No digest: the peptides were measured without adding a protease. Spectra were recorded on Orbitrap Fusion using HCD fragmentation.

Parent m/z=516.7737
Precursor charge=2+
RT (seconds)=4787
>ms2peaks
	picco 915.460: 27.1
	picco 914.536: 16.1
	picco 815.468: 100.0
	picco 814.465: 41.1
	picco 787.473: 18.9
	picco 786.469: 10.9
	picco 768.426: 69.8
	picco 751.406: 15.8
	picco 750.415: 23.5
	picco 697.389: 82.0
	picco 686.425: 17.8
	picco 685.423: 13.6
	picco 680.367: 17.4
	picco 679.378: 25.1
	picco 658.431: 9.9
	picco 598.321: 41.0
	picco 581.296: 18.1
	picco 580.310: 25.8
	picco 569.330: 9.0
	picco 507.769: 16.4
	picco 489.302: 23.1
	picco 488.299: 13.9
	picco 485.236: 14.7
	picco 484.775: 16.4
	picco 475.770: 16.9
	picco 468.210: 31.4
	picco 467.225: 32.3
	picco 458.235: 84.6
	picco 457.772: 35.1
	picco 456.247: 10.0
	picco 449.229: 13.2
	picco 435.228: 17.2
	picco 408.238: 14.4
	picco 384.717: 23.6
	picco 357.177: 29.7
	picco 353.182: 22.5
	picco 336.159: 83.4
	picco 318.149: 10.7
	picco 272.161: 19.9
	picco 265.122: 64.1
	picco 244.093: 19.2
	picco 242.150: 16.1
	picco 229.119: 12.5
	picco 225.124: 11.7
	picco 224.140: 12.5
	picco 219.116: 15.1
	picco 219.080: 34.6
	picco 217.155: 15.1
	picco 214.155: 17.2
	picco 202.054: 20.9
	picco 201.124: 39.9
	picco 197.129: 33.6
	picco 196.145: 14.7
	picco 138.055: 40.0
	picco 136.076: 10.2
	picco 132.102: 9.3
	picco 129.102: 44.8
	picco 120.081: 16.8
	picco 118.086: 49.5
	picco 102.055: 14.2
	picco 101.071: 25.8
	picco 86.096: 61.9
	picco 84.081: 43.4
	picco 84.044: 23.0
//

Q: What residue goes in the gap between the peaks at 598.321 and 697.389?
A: The difference is 99.068, which corresponds to valine (V), residue mass 99.068.

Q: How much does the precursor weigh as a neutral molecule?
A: Evaluating 2 × (m/z − 1.00728) gives 1031.533 Da.

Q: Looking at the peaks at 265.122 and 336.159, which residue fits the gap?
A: Delta = 71.037; match: alanine (A) (residue mass 71.037).

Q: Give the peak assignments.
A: 118.086 -> y1 +V; 265.122 -> y2 +M[+15.9949]; 336.159 -> y3 +A; 435.228 -> y4 +V; 242.150 -> b2 +QL; 485.236 -> b4 +QD; 598.321 -> b5 +L; 697.389 -> b6 +V; 768.426 -> b7 +A; 915.460 -> b8 +M[+15.9949]; 201.124 -> y2-CH4SO; 272.161 -> y3-CH4SO; 318.149 -> y3-H2O; 224.140 -> b2-H2O; 225.124 -> b2-NH3; 353.182 -> b3-NH3; 467.225 -> b4-H2O; 468.210 -> b4-NH3; 580.310 -> b5-H2O; 581.296 -> b5-NH3; 679.378 -> b6-H2O; 680.367 -> b6-NH3; 750.415 -> b7-H2O; 751.406 -> b7-NH3; 101.071 -> a1; 214.155 -> a2; 484.775 -> precursor-CH4SO++; 507.769 -> precursor-H2O++; 219.080 -> internal-AM[+15.9949]; 229.119 -> internal-DL; 244.093 -> internal-QD; 357.177 -> internal-LQD; 456.247 -> internal-QDLV; 84.044 -> imm Q-NH3; 86.096 -> imm L/I

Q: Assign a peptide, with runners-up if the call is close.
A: QLQDLVAM[+15.9949]V
Match confidence: near certain, 99%

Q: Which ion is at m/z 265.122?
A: Identity of m/z 265.122: y2 - the last 2 residues (MV), charge 1+.

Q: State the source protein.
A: Pericentriolar material 1 protein (PCM1, Q15154), residues 671 to 679.